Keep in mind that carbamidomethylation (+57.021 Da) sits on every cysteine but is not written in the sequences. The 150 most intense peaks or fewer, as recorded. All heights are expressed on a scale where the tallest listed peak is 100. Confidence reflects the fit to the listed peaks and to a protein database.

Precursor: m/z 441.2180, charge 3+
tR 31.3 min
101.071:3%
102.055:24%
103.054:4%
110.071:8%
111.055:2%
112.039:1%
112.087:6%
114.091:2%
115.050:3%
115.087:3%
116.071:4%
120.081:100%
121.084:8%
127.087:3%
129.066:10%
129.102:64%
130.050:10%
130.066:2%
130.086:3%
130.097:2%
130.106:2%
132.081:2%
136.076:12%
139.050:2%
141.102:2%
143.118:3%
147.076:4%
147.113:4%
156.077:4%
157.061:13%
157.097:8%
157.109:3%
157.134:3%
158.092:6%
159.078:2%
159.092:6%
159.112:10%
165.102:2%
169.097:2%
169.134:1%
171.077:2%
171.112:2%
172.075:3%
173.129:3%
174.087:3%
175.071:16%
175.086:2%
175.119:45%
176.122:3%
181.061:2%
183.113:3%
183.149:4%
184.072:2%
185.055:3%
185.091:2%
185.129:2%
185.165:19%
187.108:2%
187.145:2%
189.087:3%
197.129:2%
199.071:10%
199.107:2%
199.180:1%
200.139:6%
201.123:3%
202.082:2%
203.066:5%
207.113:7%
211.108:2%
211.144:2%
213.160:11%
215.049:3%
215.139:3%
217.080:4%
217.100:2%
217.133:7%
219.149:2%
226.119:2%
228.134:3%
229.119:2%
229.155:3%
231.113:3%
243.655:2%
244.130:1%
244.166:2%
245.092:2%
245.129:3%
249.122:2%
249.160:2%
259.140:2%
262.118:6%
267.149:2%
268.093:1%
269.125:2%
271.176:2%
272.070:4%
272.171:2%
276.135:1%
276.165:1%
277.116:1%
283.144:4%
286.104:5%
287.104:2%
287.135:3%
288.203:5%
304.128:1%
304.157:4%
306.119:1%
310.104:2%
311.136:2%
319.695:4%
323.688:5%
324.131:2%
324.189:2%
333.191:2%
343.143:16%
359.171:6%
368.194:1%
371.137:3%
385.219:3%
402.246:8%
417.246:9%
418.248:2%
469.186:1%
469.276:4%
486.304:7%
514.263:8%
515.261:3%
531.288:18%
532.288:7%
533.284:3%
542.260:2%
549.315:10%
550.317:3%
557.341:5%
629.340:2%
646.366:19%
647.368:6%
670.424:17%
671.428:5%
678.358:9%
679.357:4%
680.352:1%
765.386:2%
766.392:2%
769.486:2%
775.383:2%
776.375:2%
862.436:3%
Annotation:
- E immonium, 102.055
- R-NH3 immonium, 112.087
- F immonium, 120.081
- F immonium M+1, 121.084
- a2, 129.102
- b2, 157.097
- y1-H2O, 157.109
- y1-NH3, 158.092
- y1, 175.119
- y1 M+1, 176.122
- b3-H2O, 226.119
- b3, 244.130
- y2-NH3, 271.176
- y2, 288.203
- y5++, 323.688
- y5++ M+1, 324.189
- internal-PFN, 359.171
- y3-NH3, 385.219
- y3, 402.246
- y4, 549.315
- y4 M+1, 550.317
- y5-NH3, 629.340
- y5, 646.366
- y5 M+1, 647.368
- y7, 862.436
Interpretation: GVSSESEPFNLR, 99%
Precursor mass error: +0.9 ppm
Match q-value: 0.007
Observed mass: 1320.632 Da

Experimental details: Proteolysis was carried out with trypsin. Fragmentation method: HCD.